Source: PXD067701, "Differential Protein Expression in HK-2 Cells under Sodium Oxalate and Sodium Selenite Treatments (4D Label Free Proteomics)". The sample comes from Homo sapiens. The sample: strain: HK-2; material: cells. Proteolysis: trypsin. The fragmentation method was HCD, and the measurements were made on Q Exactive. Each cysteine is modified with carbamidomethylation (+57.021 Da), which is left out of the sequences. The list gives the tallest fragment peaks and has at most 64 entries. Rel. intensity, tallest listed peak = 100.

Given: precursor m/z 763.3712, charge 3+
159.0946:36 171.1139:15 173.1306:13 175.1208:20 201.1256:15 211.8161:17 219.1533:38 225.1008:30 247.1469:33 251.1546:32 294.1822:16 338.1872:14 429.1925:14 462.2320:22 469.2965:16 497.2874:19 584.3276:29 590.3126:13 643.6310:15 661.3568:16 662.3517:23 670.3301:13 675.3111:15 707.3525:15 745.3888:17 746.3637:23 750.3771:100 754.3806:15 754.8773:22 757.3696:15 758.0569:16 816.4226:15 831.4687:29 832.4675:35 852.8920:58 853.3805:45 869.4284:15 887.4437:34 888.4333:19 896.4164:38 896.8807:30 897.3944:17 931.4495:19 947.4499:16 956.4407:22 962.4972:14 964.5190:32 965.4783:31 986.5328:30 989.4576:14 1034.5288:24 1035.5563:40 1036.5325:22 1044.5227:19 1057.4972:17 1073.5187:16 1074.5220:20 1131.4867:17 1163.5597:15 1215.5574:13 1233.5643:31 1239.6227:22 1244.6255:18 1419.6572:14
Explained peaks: 159.0946 -> Imm-W; 219.1533 -> a2; 247.1469 -> b2; 294.1822 -> y2; 338.1872 -> internal LHS; 469.2965 -> a4; 497.2874 -> b4; 584.3276 -> b5; 643.6310 -> y16³⁺; 750.3771 -> y6; 757.3696 -> p-H2O³⁺; 852.8920 -> y14²⁺; 869.4284 -> b8; 887.4437 -> y7; 896.4164 -> y15²⁺; 947.4499 -> b16²⁺; 956.4407 -> y16-NH3²⁺; 1073.5187 -> y8; 1074.5220 -> y8+i; 1215.5574 -> b11; 1233.5643 -> y9; 1419.6572 -> y11
Best match: FVLHSPGMSVCWHPEETFK [90%]
Modifications: only the fixed ones
Calculated monoisotopic mass: 2287.0554 Da
Mass error: +15.9 ppm
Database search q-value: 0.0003
Organism: Homo sapiens
Neutral mass: 2287.092 Da
Order not shown by the fragments: F1-V2, P6-M8, S9-V10, P14-E16, F18-K19